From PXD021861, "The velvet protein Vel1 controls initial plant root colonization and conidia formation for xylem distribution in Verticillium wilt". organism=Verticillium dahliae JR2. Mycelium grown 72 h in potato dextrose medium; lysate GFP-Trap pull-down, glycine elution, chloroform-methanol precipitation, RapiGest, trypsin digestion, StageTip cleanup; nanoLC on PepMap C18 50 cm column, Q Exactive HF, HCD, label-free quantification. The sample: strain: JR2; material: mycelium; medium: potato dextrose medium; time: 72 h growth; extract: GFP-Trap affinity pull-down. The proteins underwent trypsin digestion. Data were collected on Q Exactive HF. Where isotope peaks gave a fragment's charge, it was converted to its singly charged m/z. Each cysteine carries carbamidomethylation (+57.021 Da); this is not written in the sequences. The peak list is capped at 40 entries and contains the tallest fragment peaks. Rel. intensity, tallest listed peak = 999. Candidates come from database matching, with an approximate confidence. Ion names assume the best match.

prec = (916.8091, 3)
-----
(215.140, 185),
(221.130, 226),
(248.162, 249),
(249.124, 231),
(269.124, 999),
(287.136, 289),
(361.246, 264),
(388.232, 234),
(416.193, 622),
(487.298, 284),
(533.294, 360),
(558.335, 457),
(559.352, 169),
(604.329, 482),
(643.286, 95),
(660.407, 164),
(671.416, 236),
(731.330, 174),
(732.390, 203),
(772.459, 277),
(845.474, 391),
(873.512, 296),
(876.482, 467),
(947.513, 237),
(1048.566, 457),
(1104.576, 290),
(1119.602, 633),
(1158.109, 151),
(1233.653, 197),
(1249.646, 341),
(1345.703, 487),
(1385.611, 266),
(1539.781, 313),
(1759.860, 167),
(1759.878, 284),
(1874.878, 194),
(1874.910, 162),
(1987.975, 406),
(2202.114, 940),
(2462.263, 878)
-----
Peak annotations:
215.140,IT internal
221.130,TF-CO internal
248.162,y2
249.124,TF internal
269.124,b3-H2O
287.136,b3
361.246,y3
416.193,b4-H2O
533.294,y5
604.329,y6
732.390,y7
845.474,y8
1104.576,y10
1158.109,y21++
1345.703,y12
1539.781,y14
1759.878,y16
1874.910,y17
1987.975,y18
2202.114,y20
2462.263,y22
Likeliest peptide: NATFITLIDGYGHLQCVLQAGDLTK
Certainty: high, 99%
Mods: only the fixed ones
Molecular formula: C122H194N32O38S
Calculated monoisotopic mass: 2747.3953 Da
Error: +3.7 ppm
Share of listed intensity explained: 61%
Cleavages seen: 15 of 24
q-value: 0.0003
Observed mass: 2747.405 Da
Residues whose order the peaks leave open: N1-T3, T6-L7, G10-Y11, G12-H13, L14-Q15, C16-V17, G21-D22, T24-K25